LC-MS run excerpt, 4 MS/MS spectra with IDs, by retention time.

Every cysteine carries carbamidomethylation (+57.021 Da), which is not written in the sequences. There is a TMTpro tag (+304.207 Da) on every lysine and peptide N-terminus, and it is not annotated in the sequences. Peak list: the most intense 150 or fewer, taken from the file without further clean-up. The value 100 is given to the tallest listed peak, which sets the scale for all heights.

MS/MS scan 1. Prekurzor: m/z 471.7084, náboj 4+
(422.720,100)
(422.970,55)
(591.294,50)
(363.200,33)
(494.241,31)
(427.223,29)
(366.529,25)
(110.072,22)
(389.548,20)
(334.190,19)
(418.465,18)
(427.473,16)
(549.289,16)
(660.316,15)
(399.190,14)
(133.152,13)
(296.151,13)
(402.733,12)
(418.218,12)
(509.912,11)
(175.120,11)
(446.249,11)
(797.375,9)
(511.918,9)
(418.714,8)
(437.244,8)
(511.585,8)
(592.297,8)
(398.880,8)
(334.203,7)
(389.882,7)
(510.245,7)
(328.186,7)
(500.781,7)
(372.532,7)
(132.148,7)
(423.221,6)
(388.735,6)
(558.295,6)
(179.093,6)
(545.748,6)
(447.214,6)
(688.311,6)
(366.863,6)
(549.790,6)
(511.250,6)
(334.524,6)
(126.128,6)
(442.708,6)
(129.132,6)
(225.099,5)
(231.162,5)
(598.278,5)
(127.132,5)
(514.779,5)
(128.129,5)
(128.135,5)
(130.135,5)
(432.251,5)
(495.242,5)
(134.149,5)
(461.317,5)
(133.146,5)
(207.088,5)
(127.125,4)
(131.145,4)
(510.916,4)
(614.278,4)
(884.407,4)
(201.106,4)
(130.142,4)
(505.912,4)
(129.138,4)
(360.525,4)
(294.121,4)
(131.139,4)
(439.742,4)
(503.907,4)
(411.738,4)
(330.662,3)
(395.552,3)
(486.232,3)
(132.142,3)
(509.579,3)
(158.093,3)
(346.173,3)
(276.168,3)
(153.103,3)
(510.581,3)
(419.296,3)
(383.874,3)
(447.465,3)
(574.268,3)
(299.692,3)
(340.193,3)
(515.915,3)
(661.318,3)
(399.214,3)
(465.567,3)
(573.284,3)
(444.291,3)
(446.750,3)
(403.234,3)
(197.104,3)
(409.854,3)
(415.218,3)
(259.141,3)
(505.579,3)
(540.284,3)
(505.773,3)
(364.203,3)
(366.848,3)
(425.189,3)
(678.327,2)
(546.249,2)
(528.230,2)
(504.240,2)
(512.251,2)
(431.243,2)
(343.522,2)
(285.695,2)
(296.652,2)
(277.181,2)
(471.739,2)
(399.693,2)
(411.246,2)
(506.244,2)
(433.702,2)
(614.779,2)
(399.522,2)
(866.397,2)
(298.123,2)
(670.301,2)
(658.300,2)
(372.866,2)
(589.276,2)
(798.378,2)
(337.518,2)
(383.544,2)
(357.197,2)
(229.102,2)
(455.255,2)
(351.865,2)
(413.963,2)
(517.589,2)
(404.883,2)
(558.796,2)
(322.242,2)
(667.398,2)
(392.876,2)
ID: RHS[+79.9663]HSHS[+79.9663]PMSTR (high)
Mods: phosphorylation on S3 and phosphorylation on S7
Order taken from the database: S3-S7
Assignments:
mz,ion
110.072,imm. H
126.128,reporter
127.125,reporter
127.132,reporter
128.129,reporter
128.135,reporter
129.132,reporter
129.138,reporter
130.135,reporter
130.142,reporter
131.139,reporter
131.145,reporter
132.142,reporter
132.148,reporter
133.146,reporter
133.152,reporter
134.149,reporter
158.093,y1-NH3
175.120,y1
231.162,b1++
259.141,y2-NH3
276.168,y2
296.151,y5++
296.652,y5++ isotope
299.692,b2++
330.662,y6-H3PO4++
334.203,b3-H3PO4++
346.173,y3-NH3
363.200,y3
364.203,y3 isotope
399.190,y7-H3PO4++
399.693,y7-H3PO4++ isotope
402.733,b4-H3PO4++
403.234,b4-H3PO4++ isotope
446.249,b5-H3PO4++
446.750,b5-H3PO4++ isotope
447.214,precursor-H3PO4++++
447.465,precursor-H3PO4++++ isotope
461.317,b1
486.232,b5-H2O++
494.241,y4
495.242,y4 isotope
514.779,b6-H3PO4++
573.284,y5-H2O
574.268,y5-NH3
591.294,y5
592.297,y5 isotope
598.278,b7-H3PO4++
660.316,y6-H3PO4
661.318,y6-H3PO4 isotope
667.398,b3-H3PO4
797.375,y7-H3PO4
798.378,y7-H3PO4 isotope

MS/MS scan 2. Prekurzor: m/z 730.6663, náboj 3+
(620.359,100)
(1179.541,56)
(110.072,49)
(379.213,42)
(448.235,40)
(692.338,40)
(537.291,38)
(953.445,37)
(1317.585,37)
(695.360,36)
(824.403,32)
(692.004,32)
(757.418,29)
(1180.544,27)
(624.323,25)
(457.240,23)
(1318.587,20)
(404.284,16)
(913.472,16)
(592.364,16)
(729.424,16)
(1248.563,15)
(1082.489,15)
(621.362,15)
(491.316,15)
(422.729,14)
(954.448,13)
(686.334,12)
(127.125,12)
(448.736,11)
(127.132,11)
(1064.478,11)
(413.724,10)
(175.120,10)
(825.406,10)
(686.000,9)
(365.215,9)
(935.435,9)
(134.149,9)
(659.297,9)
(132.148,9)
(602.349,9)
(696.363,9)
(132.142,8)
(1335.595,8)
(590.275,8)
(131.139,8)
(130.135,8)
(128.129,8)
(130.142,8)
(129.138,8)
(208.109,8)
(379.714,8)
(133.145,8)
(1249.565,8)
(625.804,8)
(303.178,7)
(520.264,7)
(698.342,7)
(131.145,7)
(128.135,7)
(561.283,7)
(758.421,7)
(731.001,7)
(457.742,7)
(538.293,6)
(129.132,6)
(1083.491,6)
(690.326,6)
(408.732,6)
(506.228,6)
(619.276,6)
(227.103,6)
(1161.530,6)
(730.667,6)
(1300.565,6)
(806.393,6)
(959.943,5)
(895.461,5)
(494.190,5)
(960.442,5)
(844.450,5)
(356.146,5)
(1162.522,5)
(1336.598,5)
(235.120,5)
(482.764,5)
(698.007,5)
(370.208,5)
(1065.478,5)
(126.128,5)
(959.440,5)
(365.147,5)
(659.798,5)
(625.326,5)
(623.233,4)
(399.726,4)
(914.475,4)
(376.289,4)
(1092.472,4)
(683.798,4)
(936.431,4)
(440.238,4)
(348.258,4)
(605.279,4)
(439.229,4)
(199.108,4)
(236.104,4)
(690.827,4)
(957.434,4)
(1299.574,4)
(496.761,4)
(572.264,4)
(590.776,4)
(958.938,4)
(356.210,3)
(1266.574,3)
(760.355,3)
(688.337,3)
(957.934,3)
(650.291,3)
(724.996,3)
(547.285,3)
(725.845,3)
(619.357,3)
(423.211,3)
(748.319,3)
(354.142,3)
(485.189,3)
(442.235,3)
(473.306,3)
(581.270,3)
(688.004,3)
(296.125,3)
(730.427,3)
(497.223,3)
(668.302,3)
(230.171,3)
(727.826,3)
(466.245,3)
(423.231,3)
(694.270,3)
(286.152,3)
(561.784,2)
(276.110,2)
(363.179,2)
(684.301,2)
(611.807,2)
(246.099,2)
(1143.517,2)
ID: VSEHSS[+79.9663]PEEEASPHQR (high)
Mods: phosphorylation on S6
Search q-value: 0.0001
Order taken from the database: none
Assignments:
mz,ion
110.072,imm. H
126.128,reporter
127.125,reporter
127.132,reporter
128.129,reporter
128.135,reporter
129.132,reporter
129.138,reporter
130.135,reporter
130.142,reporter
131.139,reporter
131.145,reporter
132.142,reporter
132.148,reporter
133.145,reporter
134.149,reporter
175.120,y1
199.108,internal PE-CO
227.103,internal PE
235.120,internal PH
286.152,y2-NH3
303.178,y2
354.142,internal SEH
356.146,internal PEE
363.179,internal PHQ
370.208,b4-H2O++
376.289,a1
379.213,b4++
379.714,b4++ isotope
404.284,b1
413.724,b5-H2O++
422.729,b5++
423.211,y3-NH3
423.231,b5++ isotope
440.238,y3
457.240,b6-H3PO4++
457.742,b6-H3PO4++ isotope
473.306,b2-H2O
485.189,internal PEEE
491.316,b2
497.223,b6-H2O++
506.228,b6++
520.264,y4-NH3
537.291,y4
538.293,y4 isotope
581.270,y10-H2O++
590.275,y10++
590.776,y10++ isotope
592.364,a3
602.349,b3-H2O
619.276,b8++
620.359,b3
621.362,b3 isotope
624.323,y5
625.326,y5 isotope
668.302,y12-H3PO4++
683.798,b9++
684.301,b9++ isotope
695.360,y6
696.363,y6 isotope
698.007,precursor-H3PO4+++
698.342,precursor-H3PO4+++ isotope
724.996,precursor-NH3+++
729.424,a4
730.427,a4 isotope
730.667,precursor+++
731.001,precursor+++ isotope
748.319,b10++
757.418,b4
758.421,b4 isotope
806.393,y7-H2O
824.403,y7
825.406,y7 isotope
844.450,b5
913.472,b6-H3PO4
914.475,b6-H3PO4 isotope
935.435,y8-H2O
936.431,y8-H2O isotope
953.445,y8
954.448,y8 isotope
1064.478,y9-H2O
1065.478,y9-H2O isotope
1082.489,y9
1083.491,y9 isotope
1161.530,y10-H2O
1179.541,y10
1180.544,y10 isotope
1248.563,y11-H3PO4
1249.565,y11-H3PO4 isotope
1335.595,y12-H3PO4
1336.598,y12-H3PO4 isotope

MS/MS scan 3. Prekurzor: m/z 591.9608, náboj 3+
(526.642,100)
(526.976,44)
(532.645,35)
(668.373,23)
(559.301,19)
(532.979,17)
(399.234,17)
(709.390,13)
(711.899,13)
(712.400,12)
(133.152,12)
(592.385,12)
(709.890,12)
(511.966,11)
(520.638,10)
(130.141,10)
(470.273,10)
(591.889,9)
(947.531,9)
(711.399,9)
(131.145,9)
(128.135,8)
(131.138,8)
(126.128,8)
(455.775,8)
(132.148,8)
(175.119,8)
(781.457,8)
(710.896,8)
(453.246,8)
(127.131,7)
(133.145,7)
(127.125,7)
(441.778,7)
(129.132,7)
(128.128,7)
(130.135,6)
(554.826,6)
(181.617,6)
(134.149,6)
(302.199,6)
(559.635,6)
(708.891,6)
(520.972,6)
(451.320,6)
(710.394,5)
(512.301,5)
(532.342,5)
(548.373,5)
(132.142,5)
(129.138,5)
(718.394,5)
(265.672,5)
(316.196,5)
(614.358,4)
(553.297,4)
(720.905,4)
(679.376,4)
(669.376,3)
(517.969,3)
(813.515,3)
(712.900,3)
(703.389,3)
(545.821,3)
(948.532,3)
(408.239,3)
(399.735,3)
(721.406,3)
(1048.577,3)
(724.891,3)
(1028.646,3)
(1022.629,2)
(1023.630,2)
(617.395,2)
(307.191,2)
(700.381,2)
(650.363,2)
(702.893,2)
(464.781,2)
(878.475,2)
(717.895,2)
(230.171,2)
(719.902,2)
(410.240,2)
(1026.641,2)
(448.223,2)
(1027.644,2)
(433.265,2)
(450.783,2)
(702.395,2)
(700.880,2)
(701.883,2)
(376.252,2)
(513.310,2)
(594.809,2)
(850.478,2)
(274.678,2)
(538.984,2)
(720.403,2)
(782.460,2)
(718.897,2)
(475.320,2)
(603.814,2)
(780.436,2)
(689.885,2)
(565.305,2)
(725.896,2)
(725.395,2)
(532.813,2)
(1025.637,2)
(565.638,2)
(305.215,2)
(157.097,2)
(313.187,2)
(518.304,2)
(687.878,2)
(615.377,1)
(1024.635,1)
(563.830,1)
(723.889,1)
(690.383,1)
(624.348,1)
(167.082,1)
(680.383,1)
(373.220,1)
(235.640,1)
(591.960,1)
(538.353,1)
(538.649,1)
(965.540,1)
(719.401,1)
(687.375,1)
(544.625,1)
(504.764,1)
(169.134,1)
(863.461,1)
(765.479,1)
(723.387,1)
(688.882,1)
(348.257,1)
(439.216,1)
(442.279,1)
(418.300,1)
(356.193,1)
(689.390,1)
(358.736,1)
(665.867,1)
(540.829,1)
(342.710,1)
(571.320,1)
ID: S[+79.9663]RTPS[+79.9663]LPTPPTR (fairly high); SRT[+79.9663]PS[+79.9663]LPTPPTR (very low)
Positional isomers that this scan does not fully resolve.
Mods: phosphorylation on S1 and phosphorylation on S5
Order taken from the database: S1-S5, P10-T11
Assignments under the best match:
mz,ion
126.128,reporter
127.125,reporter
127.131,reporter
128.128,reporter
128.135,reporter
129.132,reporter
129.138,reporter
130.135,reporter
130.141,reporter
131.138,reporter
131.145,reporter
132.142,reporter
132.148,reporter
133.145,reporter
133.152,reporter
134.149,reporter
175.119,y1
235.640,y4++
265.672,b2-H3PO4++
305.215,tag ion
316.196,b3-H3PO4++
356.193,y3-NH3
373.220,y3
448.223,b5-H3PO4++
453.246,y4-NH3
470.273,y4
504.764,b6-H3PO4++
559.301,precursor-H3PO4+++
559.635,precursor-H3PO4+++ isotope
571.320,y5
591.960,precursor+++
603.814,b8-H3PO4++
650.363,y6-H2O
668.373,y6
669.376,y6 isotope
781.457,y7
782.460,y7 isotope
850.478,y8-H3PO4
947.531,y9-H3PO4
948.532,y9-H3PO4 isotope
1048.577,y10-H3PO4

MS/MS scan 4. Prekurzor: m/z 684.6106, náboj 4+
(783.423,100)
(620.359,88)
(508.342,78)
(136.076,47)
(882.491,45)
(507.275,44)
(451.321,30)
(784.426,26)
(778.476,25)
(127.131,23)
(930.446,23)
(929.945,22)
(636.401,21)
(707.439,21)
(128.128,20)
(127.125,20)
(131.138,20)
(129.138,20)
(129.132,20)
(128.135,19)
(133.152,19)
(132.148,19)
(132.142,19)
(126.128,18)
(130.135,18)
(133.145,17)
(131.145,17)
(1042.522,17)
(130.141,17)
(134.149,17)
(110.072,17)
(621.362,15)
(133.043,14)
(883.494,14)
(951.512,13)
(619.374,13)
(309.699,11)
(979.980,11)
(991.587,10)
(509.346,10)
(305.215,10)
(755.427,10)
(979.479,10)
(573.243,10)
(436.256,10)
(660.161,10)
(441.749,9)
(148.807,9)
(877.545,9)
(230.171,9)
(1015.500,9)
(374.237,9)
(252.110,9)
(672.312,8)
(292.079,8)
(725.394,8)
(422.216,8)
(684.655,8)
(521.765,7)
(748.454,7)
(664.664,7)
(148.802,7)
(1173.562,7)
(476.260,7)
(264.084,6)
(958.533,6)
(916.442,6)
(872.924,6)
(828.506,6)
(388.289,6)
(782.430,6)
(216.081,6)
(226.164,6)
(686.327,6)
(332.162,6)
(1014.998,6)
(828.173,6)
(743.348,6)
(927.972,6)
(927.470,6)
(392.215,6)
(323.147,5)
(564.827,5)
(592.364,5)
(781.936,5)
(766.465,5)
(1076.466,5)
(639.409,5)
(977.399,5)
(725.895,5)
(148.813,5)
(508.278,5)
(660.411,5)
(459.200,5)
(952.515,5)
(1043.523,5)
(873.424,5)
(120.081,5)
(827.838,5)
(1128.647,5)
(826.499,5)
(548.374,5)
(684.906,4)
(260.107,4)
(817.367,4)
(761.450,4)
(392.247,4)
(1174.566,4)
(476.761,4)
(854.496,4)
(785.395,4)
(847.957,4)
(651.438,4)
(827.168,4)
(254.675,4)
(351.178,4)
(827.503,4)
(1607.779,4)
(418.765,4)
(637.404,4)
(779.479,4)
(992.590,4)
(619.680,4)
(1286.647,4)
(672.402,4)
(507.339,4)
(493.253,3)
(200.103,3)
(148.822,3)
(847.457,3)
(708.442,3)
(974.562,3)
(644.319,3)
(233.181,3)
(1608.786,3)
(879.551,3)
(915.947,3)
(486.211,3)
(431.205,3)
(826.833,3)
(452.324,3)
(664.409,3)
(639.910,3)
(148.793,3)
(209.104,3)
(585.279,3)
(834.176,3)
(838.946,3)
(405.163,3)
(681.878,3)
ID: SDIYVCMISYAHNVAAQGK (high)
Mods: only the fixed ones
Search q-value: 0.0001
Order taken from the database: Y10-A11
Assignments:
mz,ion
110.072,imm. H
126.128,reporter
127.125,reporter
127.131,reporter
128.128,reporter
128.135,reporter
129.132,reporter
129.138,reporter
130.135,reporter
130.141,reporter
131.138,reporter
131.145,reporter
132.142,reporter
132.148,reporter
133.043,imm. C(cam)
133.145,reporter
133.152,reporter
134.149,reporter
136.076,imm. Y
200.103,internal AQ
209.104,internal AH
226.164,y1++
252.110,internal HN
254.675,y2++
260.107,internal VC
264.084,internal CM-CO
292.079,internal CM
305.215,tag ion
323.147,internal AHN
332.162,internal MIS
351.178,internal HNV
392.247,b1
405.163,internal CMI
422.216,internal AHNV
451.321,y1
452.324,y1 isotope
459.200,internal SYAH
486.211,internal YAHN
507.275,b2
508.278,b2 isotope
508.342,y2
509.346,y2 isotope
564.827,y8++
592.364,a3
619.374,y3-NH3
620.359,b3
621.362,b3 isotope
636.401,y3
637.404,y3 isotope
681.878,y10++
707.439,y4
708.442,y4 isotope
725.394,y11++
725.895,y11++ isotope
755.427,a4
761.450,y5-NH3
778.476,y5
779.479,y5 isotope
781.936,y12++
783.423,b4
784.426,b4 isotope
838.946,y13-NH3++
847.457,y13++
847.957,y13++ isotope
854.496,a5
872.924,b12++
873.424,b12++ isotope
877.545,y6
882.491,b5
883.494,b5 isotope
927.470,y14++
927.972,y14++ isotope
929.945,b13++
930.446,b13++ isotope
974.562,y7-NH3
979.479,b14++
979.980,b14++ isotope
991.587,y7
992.590,y7 isotope
1014.998,b15++
1015.500,b15++ isotope
1042.522,b6
1043.523,b6 isotope
1128.647,y8
1173.562,b7
1174.566,b7 isotope
1286.647,b8
1607.779,b11
1608.786,b11 isotope

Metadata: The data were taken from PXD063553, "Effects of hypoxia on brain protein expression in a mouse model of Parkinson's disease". This sample is of Mus musculus origin. Substantia nigra lysed in urea/SDS EPPS buffer, reduced, alkylated, SP3 cleanup, Lys-C/trypsin digestion, TMTpro labelling and pooling; Fe-NTA phosphopeptide enrichment, flow-through for total proteome with basic reversed-phase fractionation; Orbitrap Fusion Lumos/Eclipse LC-MS/MS. Sample conditions: strain: C57BL/6J; material: substantia nigra; extract: phosphopeptide enrichment (Fe-NTA); method: TMTpro multiplex, Orbitrap LC-MS/MS; mixed conditions: alpha-synuclein monomer or preformed fibril injection, normoxia (21% oxygen) or hypoxia (11% oxygen). The sample was digested using trypsin. Fragmented using HCD.